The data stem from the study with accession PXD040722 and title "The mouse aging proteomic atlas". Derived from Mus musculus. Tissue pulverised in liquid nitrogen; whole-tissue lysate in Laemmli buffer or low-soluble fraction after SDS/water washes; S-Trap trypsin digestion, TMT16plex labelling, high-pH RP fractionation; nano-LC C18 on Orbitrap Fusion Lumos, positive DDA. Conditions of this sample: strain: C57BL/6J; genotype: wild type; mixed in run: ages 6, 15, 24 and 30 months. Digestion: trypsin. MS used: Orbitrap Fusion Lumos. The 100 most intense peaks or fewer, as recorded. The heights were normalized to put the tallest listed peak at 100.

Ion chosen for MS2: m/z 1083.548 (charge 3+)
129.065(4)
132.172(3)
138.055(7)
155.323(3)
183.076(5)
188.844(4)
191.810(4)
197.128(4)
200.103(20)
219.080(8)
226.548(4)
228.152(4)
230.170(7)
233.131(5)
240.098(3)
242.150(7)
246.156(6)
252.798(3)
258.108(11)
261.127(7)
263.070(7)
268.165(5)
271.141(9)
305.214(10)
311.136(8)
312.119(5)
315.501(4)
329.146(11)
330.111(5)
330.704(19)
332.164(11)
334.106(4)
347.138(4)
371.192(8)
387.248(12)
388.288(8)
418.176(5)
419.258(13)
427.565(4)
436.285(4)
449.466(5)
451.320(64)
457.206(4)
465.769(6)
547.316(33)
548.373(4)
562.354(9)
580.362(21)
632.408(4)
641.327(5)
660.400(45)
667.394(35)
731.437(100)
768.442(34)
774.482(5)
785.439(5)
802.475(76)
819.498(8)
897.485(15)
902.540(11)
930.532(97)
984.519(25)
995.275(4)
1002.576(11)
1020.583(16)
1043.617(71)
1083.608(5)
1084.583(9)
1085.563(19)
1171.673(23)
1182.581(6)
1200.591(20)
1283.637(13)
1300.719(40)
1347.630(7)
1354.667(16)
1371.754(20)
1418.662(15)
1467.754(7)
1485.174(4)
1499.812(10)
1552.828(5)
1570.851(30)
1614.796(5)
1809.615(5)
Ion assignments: 200.103 [internal AQ], 219.080 [internal AM[Oxidation]], 233.131 [internal M[Oxidation]L-CO], 240.098 [internal QE-H2O], 242.150 [internal QL], 258.108 [internal QE], 261.127 [internal M[Oxidation]L], 263.070 [internal M[Oxidation]D], 271.141 [internal AAQ], 305.214 [tag ion], 311.136 [internal QEA-H2O], 329.146 [internal QEA], 332.164 [internal AM[Oxidation]L], 334.106 [internal AM[Oxidation]D], 347.138 [internal QAM[Oxidation]], 371.192 [internal IQE], 418.176 [internal AQAM[Oxidation]], 419.258 [b1], 451.320 [y1], 457.206 [internal QEAQ], 547.316 [b2], 562.354 [y2-H2O], 580.362 [y2], 632.408 [a3], 660.400 [b3], 667.394 [y3], 731.437 [b4], 768.442 [y4], 774.482 [a5], 802.475 [b5], 897.485 [y5], 902.540 [a6], 930.532 [b6], 984.519 [y6], 1043.617 [b7], 1085.563 [y7], 1171.673 [b8], 1182.581 [y8-H2O], 1200.591 [y8], 1283.637 [y9-CH4SO], 1300.719 [b9], 1347.630 [y9], 1354.667 [y10-CH4SO], 1371.754 [b10], 1418.662 [y10], 1467.754 [y11-CH4SO], 1499.812 [b11], 1552.828 [b12-H2O], 1570.851 [b12]
First choice: [TMTpro]-NQLAAQIQEAQAM[Oxidation]LAM[Oxidation]DTSETSEK[TMTpro]
How sure: 99%
Other possibilities: n/a
Formula: C122[13C]14H228N32[15N]4O50S2
Theoretical neutral mass: 3247.6198 Da
Matched intensity: 83%
Cleavages seen: 22 of 23
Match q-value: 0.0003
Protein: Laminin subunit alpha-5 (Lama5, Q61001)
Residues: 2607-2630
Taxon: Mus musculus
Order taken from the database: M13-L14